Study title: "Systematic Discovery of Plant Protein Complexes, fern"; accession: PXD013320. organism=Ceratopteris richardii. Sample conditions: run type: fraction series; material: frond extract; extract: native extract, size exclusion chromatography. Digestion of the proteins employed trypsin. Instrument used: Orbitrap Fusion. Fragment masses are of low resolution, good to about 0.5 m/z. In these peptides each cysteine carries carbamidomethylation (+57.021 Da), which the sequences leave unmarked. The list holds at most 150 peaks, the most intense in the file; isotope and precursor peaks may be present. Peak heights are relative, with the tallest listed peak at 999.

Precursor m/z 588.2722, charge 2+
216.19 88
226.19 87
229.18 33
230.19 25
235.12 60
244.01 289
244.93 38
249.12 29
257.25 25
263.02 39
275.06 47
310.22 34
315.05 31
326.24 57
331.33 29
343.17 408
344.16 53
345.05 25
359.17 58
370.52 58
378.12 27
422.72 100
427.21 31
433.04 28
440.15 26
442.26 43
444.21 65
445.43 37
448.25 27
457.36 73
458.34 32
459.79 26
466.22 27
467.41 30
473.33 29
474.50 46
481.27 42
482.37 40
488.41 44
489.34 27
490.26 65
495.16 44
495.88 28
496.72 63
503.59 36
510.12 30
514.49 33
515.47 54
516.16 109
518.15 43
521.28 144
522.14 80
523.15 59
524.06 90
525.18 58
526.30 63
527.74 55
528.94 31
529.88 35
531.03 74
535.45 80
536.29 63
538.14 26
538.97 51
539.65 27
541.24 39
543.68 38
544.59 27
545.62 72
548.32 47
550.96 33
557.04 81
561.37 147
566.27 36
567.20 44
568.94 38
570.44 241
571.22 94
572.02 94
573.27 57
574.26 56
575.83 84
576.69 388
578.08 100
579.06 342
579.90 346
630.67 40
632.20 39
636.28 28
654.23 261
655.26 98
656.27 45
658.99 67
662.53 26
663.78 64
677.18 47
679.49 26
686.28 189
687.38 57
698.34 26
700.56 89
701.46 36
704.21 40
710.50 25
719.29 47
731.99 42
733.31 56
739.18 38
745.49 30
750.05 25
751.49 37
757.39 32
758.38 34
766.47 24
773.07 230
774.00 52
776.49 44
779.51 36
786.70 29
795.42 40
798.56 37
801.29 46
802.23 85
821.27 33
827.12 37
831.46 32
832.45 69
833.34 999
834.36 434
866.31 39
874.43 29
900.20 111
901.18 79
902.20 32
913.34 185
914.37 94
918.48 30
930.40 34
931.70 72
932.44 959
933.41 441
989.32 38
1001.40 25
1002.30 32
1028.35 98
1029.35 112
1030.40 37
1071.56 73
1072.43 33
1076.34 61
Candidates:
  NEVFNDFYK | 0.99
PTMs: none
Calculated monoisotopic mass: 1174.5295 Da
Precursor mass error: +0.3 ppm
Intensity explained: 37%
Bond coverage: 6 of 8
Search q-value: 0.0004
Observed mass: 1174.530 Da
Fragment ions: 216.19 (a2), 226.19 (b2-H2O), 244.01 (b2), 310.22 (y2), 343.17 (b3), 490.26 (b4), 579.06 (p-H2O(2+)), 686.28 (y5), 687.38 (y5 iso1), 719.29 (b6), 833.34 (y6), 834.36 (y6 iso1), 866.31 (b7), 932.44 (y7), 933.41 (y7 iso1), 1029.35 (b8), 1030.40 (b8 iso1)